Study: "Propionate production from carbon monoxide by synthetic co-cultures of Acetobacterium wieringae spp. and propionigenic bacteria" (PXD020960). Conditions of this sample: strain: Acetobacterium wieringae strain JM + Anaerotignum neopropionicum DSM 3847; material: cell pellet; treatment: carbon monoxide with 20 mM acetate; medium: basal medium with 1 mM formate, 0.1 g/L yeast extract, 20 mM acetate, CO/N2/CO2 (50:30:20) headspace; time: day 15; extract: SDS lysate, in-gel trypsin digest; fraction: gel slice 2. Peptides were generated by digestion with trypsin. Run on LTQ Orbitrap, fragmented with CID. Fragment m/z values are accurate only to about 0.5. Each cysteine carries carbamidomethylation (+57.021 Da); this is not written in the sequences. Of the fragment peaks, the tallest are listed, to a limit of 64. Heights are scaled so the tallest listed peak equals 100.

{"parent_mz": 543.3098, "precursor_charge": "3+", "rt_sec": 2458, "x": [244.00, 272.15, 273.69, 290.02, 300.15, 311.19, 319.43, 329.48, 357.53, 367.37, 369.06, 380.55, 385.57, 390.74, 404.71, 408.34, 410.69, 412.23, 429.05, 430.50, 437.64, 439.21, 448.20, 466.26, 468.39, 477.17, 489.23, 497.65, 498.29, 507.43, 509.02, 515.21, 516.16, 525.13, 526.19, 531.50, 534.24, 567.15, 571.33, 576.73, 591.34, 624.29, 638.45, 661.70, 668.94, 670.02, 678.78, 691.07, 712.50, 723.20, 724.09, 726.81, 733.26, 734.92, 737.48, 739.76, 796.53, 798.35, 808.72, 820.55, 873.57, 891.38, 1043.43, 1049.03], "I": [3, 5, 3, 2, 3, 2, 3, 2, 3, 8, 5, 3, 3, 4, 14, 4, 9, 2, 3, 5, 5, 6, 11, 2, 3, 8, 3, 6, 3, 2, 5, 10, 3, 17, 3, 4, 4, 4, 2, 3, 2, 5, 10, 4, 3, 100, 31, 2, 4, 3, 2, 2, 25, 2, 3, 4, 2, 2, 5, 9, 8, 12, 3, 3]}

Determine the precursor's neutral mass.
(m/z − 1.00728) × 3 = 1626.908 Da.

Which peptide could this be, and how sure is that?
* TGIPVVAVASPGLFDGK (very high, 99%)

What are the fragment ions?
670.02 -> y14-H2O++; 678.78 -> y14++; 733.26 -> y7; 525.13 -> b12++; 404.71 -> b9++; 891.38 -> y9; 448.20 -> b10++ or y4-H2O; 638.45 -> b7; 820.55 -> y8; 410.69 -> y8++; 272.15 -> b3; 737.48 -> b8; 468.39 -> b5; 466.26 -> y4

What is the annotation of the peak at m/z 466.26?
The ion y4 gives the peak at m/z 466.26; it corresponds to the last 4 residues (FDGK), charge 1+.